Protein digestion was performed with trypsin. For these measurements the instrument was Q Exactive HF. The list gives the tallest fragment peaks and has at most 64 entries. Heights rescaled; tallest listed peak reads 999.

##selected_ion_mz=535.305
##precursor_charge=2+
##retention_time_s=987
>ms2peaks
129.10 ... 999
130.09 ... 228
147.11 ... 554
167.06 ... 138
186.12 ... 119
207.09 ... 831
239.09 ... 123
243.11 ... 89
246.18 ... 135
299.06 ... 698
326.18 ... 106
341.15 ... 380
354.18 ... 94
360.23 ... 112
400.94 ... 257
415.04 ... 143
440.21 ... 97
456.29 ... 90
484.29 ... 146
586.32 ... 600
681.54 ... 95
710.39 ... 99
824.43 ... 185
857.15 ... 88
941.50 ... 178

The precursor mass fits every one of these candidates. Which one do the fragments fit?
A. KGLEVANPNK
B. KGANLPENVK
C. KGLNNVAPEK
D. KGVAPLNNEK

B (KGANLPENVK). Looking at matched b and y ions, we get 3 for A, 9 for B, 3 for C and 3 for D.

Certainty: 99%
Annotated peaks:
147.11	y1
246.18	y2
360.23	y3
586.32	y5
941.50	y9
186.12	b2
484.29	b5
710.39	b7
824.43	b8
129.10	y1-H2O
130.09	y1-NH3
354.18	b4-NH3
456.29	a5
243.11	int GAN
341.15	int PEN
440.21	int PENV